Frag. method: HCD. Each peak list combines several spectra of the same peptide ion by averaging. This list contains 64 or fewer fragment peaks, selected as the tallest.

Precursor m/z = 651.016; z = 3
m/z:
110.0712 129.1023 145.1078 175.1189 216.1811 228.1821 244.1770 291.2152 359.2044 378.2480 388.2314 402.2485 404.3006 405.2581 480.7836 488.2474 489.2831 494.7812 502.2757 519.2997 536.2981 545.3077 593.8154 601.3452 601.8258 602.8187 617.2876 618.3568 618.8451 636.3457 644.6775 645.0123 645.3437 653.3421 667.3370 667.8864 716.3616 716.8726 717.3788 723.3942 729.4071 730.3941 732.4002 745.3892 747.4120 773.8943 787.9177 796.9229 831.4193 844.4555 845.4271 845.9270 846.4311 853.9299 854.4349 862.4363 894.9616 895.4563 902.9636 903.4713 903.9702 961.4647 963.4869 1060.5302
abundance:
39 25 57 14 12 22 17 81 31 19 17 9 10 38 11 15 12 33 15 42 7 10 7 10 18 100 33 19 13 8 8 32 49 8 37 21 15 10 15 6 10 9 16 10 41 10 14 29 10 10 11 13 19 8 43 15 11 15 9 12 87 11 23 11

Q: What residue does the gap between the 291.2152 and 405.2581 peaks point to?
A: The residue mass of asparagine (N) is 114.0429, which matches the gap of 114.0429.

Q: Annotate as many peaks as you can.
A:
- y1, 291.2152
- y2, 405.2581
- y3, 519.2997
- y5, 747.4120
- y6, 862.4363
- y7, 963.4869
- y9 2+, 667.8864
- y10 2+, 732.4002
- y11 2+, 796.9229
- y12 2+, 854.4349
- b1, 244.1770
- b2, 359.2044
- b3, 488.2474
- b4, 617.2876
- b5, 716.3616
- b6 2+, 494.7812
- b7 2+, 545.3077
- b8 2+, 602.8187
- b9 2+, 667.3370
- b10 2+, 716.8726
- b11 2+, 773.8943
- y2-NH3, 388.2314
- y3-NH3, 502.2757
- y4-NH3, 601.3452
- y5-H2O, 729.4071
- y10-H2O 2+, 723.3942
- y11-H2O 2+, 787.9177
- y12-NH3 2+, 845.9270
- b7-H2O 2+, 536.2981
- b8-H2O 2+, 593.8154
- a1, 216.1811
- precursor-H2O 3+, 645.0123
- precursor-NH3 3+, 645.3437
- int K(itraq4)TD, 489.2831
- tag ion, 145.1078
- b10 2+ iso1, 717.3788
- y12-NH3 2+ iso1, 846.4311

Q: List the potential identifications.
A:
1) (itraq4)-VDEEVK(itraq4)TDEVNNK(itraq4) - 99%